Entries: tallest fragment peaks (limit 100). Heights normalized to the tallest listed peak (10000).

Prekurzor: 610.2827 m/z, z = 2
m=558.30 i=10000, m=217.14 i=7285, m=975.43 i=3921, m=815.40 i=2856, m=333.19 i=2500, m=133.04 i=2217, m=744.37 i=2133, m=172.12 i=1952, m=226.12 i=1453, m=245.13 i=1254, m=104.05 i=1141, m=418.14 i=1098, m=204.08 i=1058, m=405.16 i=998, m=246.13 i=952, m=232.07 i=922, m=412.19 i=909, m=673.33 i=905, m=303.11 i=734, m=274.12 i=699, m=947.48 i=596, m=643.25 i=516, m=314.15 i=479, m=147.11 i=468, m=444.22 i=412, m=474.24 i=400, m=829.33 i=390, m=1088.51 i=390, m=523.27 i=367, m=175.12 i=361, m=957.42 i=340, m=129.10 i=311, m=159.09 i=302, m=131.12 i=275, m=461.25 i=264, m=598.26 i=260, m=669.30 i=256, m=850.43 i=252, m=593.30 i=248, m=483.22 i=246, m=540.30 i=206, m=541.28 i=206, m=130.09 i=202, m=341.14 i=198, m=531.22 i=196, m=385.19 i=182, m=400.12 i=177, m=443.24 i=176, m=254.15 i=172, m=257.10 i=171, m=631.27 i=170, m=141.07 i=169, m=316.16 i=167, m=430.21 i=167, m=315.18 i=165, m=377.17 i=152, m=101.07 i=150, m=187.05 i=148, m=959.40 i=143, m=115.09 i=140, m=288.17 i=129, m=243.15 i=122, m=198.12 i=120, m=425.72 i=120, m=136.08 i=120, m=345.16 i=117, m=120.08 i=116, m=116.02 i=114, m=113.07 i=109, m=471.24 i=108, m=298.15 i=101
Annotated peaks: y(1) (147.11); y(2) (333.19); y(3) (461.25); y(4) (558.30); y(5) (673.33); y(6) (744.37); y(7) (815.40); y(8) (975.43); y(9) (1088.51); b(2) (245.13); b(3) (405.16); y(1)-H2O (129.10); y(1)-NH3 (130.09); y(2)-H2O (315.18); y(2)-NH3 (316.16); y(3)-H2O (443.24); y(3)-NH3 (444.22); y(4)-H2O (540.30); y(8)-H2O (957.42); a(2) (217.14); a(3) (377.17); int(PQ-CO) (198.12); int(C[Carbamidomethyl]A-CO) (204.08); int(PQ) (226.12); int(C[Carbamidomethyl]A) (232.07); int(LC[Carbamidomethyl]-CO) (246.13); int(LC[Carbamidomethyl]) (274.12); int(C[Carbamidomethyl]AA) (303.11); int(DPQ) (341.14); int(LC[Carbamidomethyl]A) (345.16); int(PQW) (412.19); int(C[Carbamidomethyl]AAD) (418.14); immonium Q (101.07); immonium M (104.05); immonium C(cam) (133.04); immonium W (159.09)
Peptide call: MLC[Carbamidomethyl]AADPQWK (99%)
Monoisotopic mass: 1218.5526 Da | Error: -1.4 ppm | Explained intensity: 83% | Backbone bonds with an ion: 9 of 9 | Stretches of unproven order: none

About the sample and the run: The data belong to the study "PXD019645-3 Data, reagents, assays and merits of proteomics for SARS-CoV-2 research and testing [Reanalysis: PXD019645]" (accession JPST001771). Conditions of this sample: material: cells. Protease for the digest: trypsin. Spectra were acquired on Orbitrap Fusion Lumos.